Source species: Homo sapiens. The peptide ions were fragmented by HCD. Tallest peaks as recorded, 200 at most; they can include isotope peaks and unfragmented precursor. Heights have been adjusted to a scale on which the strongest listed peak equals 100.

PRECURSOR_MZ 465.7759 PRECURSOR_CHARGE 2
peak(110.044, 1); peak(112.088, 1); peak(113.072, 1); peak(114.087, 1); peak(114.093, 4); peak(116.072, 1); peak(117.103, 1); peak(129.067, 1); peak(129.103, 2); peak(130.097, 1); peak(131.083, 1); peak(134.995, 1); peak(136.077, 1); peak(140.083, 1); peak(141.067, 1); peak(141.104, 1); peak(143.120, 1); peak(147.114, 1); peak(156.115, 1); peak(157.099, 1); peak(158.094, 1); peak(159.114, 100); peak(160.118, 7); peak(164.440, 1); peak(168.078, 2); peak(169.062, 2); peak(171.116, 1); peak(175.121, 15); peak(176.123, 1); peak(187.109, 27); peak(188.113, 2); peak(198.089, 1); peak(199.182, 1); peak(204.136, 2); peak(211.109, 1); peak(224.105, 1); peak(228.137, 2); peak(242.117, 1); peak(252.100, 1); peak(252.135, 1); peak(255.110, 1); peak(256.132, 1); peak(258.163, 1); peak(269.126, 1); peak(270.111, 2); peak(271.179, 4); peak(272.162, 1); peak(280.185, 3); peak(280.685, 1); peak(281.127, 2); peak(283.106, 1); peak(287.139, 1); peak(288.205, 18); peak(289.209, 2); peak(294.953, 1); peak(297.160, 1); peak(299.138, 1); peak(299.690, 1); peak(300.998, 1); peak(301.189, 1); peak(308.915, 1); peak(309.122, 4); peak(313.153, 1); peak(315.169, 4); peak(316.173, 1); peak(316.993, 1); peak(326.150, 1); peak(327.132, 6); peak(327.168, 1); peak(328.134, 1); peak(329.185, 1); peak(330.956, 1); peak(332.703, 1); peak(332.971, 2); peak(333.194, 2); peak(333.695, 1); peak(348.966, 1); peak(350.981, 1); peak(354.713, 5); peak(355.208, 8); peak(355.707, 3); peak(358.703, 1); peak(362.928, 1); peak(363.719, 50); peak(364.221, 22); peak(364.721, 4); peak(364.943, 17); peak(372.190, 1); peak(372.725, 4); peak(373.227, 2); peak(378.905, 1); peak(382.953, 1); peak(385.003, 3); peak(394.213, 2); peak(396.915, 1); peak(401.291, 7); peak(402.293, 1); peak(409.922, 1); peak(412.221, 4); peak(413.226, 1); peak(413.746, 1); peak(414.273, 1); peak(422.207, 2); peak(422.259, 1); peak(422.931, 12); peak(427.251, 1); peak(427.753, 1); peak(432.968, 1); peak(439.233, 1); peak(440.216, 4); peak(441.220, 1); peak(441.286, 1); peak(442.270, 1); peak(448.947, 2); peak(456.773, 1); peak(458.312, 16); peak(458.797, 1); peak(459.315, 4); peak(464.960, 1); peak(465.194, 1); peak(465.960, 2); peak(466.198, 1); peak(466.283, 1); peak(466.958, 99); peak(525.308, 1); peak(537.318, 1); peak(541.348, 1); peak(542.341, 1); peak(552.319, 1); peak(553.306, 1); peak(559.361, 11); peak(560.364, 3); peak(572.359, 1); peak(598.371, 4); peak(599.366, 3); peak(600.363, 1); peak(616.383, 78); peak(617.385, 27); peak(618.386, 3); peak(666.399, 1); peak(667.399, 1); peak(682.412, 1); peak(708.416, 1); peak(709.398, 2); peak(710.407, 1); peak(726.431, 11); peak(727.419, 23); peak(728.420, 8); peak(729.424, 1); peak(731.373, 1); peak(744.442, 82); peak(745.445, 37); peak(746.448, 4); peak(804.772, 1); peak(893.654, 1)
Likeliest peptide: SVQGTGLIR, probability 0.99
Modified residues: none
Molecular formula: C39H71N13O13
Monoisotopic mass: 929.5294 Da
Source protein: Rho GTPase-activating protein 12 (ARHGAP12, Q8IWW6)
Protein positions: 122-130
Order not shown by the fragments: none
Explained peaks: 175.121: y(1); 288.205: y(2); 401.291: y(3); 458.312: y(4); 559.361: y(5); 280.185: y(5)++; 616.383: y(6); 744.442: y(7); 372.725: y(7)++; 422.259: y(8)++; 187.109: b(2); 315.169: b(3); 372.190: b(4); 158.094: y(1)-NH3; 271.179: y(2)-NH3; 441.286: y(4)-NH3; 541.348: y(5)-H2O; 598.371: y(6)-H2O; 299.690: y(6)-H2O++; 726.431: y(7)-H2O; 727.419: y(7)-NH3; 363.719: y(7)-H2O++; 413.746: y(8)-NH3++; 297.160: b(3)-H2O; 159.114: a(2); 456.773: parent-H2O++; 143.120: internal GL-CO; 171.116: internal GL; 228.137: internal VQ; 269.126: internal QGT-H2O; 272.162: internal TGL; 287.139: internal QGT; 329.185: internal GTGL; 112.088: imm R-NH3; 160.118: a(2) isotope; 176.123: y(1) isotope; 188.113: b(2) isotope; 280.685: y(5)++ isotope; 289.209: y(2) isotope; 316.173: b(3) isotope; 364.221: y(7)-H2O++ isotope; 364.721: y(7)-H2O++ 2nd isotope; 373.227: y(7)++ isotope; 402.293: y(3) isotope; 459.315: y(4) isotope; 560.364: y(5) isotope; 617.385: y(6) isotope; 618.386: y(6) 2nd isotope; 728.420: y(7)-NH3 isotope; 729.424: y(7)-NH3 2nd isotope; 745.445: y(7) isotope; 746.448: y(7) 2nd isotope